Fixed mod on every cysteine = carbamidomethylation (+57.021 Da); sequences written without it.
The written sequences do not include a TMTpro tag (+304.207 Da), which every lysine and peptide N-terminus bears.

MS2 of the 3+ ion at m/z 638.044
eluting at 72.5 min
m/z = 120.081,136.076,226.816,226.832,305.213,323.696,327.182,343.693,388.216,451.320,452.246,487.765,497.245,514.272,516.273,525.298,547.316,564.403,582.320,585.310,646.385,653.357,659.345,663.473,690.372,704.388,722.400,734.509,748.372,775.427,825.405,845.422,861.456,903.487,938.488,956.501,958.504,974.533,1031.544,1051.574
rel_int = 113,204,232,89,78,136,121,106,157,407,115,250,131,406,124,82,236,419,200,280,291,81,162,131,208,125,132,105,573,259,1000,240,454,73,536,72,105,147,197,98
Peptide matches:
1) NQVEQAGFAVLK, very strong, 99%
Modifications: only the fixed ones; Elemental formula: C74[13C]14H144N18[15N]4O24; Monoisotopic mass: 1911.1075 Da; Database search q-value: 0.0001; Observed mass: 1911.110 Da
Peak assignments: 120.08 F immonium, 305.21 whole tag, 451.32 y1, 547.32 b2, 564.40 y2, 646.39 b3, 663.47 y3, 734.51 y4, 775.43 b4, 903.49 b5, 1031.54 b7
Probably co-isolated: GYGAGDLILYAPQNR/3 at m/z 638.01, with 514.27 y4, 525.30 b2, 582.32 b3, 585.31 y5, 653.36 b4, 748.37 y6, 825.41 b6, 861.46 y7, 938.49 b7, 1051.57 b8

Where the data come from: The protease used was trypsin. Spectra from Orbitrap Fusion Lumos.